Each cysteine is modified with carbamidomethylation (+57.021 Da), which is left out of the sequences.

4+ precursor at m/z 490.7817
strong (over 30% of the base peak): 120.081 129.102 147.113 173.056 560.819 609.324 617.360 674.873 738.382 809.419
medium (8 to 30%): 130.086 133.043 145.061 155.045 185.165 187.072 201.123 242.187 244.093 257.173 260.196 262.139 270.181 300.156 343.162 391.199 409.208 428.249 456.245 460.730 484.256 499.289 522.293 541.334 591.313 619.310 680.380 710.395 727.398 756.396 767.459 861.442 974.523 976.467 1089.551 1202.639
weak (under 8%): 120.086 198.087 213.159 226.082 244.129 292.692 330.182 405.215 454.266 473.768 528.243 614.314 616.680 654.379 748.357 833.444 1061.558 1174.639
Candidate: LKGELADLGRQVCFLLK, probability 0.99
Formula: C88H150N24O24S | Share of listed intensity explained: 46% | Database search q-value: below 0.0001 | Precursor neutral mass: 1959.098 Da
Fragment annotation: 147.113 -> y1; 260.196 -> y2; 680.380 -> y5; 560.819 -> y9++; 617.360 -> y10++; 674.873 -> y11++; 710.395 -> y12++; 242.187 -> b2; 428.249 -> b4; 541.334 -> b5; 727.398 -> b7; 129.102 -> y1-H2O; 130.086 -> y1-NH3; 300.156 -> internal GEL; 120.081 -> imm(F); 133.043 -> imm(C(cam))

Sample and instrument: The material is from Trichoplusia ni. Conditions of this sample: strain: High Five cells; material: purified recombinant human UBR4/KCMF1/CALM1 complex with copurified insect proteins; extract: HisTrap affinity and size-exclusion purification. enzyme=trypsin. Fragmentation by HCD; spectra measured on Orbitrap Exploris 480.